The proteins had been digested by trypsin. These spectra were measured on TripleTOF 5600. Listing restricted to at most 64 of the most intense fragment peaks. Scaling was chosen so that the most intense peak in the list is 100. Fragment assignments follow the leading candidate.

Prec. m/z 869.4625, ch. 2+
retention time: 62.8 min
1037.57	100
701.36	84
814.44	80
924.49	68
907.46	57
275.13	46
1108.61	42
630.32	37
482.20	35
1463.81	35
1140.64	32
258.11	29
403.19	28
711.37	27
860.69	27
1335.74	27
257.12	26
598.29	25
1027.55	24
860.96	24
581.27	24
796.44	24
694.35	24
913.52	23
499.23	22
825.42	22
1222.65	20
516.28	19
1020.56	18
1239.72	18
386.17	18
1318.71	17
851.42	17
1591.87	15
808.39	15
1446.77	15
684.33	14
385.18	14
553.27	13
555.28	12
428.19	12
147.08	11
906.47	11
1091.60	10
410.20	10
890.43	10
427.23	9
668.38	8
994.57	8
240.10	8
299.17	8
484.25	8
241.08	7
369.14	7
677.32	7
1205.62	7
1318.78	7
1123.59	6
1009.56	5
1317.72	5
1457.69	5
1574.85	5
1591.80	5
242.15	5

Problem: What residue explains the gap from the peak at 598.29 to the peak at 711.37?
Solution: That is a gap of 113.08, so it matches leucine or isoleucine (L/I) (residue mass 113.08).

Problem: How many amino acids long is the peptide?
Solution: 16 amino acid residues.

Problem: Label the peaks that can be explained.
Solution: y1 (147.08), y2 (275.13), y3 (403.19), y4 (516.28), y5 (630.32), y6 (701.36), y7 (814.44), y8 (913.52), y9 (1027.55), y10 (1140.64), y11 (1239.72), b4 (428.19), b5 (499.23), b6 (598.29), b7 (711.37), b8 (825.42), b9 (924.49), b10 (1037.57), b11 (1108.61), b12 (1222.65), b13 (1335.74), b14 (1463.81), b15 (1591.87), y2-H2O (257.12), y2-NH3 (258.11), y3-H2O (385.18), y3-NH3 (386.17), y6-NH3 (684.33), y10-NH3 (1123.59), b5-NH3 (482.20), b6-NH3 (581.27), b7-NH3 (694.35), b8-NH3 (808.39), b9-H2O (906.47), b9-NH3 (907.46), b10-NH3 (1020.56), b11-NH3 (1091.60), b12-NH3 (1205.62), b13-H2O (1317.72), b13-NH3 (1318.71), b14-NH3 (1446.77), b15-NH3 (1574.85), precursor-NH3²⁺ (860.96), int LQ (242.15), int IAN (299.17), int ANLQ (427.23)

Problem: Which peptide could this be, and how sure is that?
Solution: QNANAVLNVIANLQQQ
Match confidence: high, 99%